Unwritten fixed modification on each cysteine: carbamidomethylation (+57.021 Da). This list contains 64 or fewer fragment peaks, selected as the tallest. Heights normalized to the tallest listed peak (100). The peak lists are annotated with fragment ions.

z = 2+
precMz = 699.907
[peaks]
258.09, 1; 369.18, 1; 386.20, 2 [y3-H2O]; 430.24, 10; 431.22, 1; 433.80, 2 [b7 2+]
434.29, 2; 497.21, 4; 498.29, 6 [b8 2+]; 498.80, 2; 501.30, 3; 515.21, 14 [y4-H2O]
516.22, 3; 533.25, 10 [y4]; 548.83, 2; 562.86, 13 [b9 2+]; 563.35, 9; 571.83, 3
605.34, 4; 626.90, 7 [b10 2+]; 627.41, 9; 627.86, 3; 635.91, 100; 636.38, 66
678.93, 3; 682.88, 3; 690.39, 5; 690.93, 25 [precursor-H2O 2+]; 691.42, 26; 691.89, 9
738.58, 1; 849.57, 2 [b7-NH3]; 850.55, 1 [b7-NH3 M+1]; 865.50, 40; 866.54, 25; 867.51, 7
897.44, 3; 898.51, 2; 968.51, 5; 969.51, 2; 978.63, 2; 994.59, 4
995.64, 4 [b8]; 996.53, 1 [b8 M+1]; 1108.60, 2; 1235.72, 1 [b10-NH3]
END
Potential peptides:
- VVIRRLEEEQK (99%)
Molecular formula: C60H107N19O19
Calculated mass: 1397.7991 Da
Explained intensity: 20%
Bonds covered: 4 of 10
Organism: Acidithiobacillus caldus
Residues the ladder does not order: V1-E7

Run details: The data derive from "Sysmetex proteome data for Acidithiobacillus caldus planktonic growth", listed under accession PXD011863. Source species: Acidithiobacillus caldus. Sample details: material: planktonic cells. Cleaved with trypsin. The instrument was LTQ Orbitrap Elite. Fragment m/z values are accurate only to about 0.5.